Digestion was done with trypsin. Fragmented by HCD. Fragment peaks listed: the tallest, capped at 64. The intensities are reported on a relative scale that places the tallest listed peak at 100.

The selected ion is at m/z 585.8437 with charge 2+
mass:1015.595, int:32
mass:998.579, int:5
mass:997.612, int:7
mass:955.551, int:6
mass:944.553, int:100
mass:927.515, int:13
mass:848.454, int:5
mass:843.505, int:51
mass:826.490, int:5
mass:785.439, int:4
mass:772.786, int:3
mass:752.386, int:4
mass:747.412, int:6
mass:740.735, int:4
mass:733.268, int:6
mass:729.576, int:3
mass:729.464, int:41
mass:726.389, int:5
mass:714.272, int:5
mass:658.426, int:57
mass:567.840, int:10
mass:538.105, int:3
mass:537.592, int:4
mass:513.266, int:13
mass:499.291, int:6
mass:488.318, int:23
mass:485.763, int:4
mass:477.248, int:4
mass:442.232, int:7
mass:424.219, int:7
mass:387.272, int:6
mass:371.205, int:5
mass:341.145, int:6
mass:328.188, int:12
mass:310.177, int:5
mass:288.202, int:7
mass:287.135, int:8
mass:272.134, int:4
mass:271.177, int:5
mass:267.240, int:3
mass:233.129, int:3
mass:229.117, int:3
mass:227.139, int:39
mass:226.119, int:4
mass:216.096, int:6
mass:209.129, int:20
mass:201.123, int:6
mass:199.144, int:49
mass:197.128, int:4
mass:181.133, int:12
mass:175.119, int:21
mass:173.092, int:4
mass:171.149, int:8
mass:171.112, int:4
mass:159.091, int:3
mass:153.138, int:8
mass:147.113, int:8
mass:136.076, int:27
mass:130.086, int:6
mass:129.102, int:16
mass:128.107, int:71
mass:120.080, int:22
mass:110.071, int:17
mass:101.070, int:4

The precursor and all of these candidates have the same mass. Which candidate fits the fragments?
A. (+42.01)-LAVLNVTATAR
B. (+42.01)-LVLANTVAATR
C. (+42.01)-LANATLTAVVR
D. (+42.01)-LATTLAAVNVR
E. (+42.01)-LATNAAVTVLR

(E)

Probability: 99%
Assigned peaks: 175.119 = y1+; 288.202 = y2+; 387.272 = y3+; 488.318 = y4+; 658.426 = y6+; 729.464 = y7+; 843.505 = y8+; 944.553 = y9+; 1015.595 = y10+; 227.139 = b2+; 328.188 = b3+; 442.232 = b4+; 513.266 = b5+; 271.177 = y2-NH3+; 499.291 = y10-H2O++; 209.129 = b2-H2O+; 310.177 = b3-H2O+; 424.219 = b4-H2O+; 128.107 = a1+; 199.144 = a2+; 171.112 = int. AV; 173.092 = int. AT; 201.123 = int. VT; 216.096 = int. TN; 287.135 = int. ATN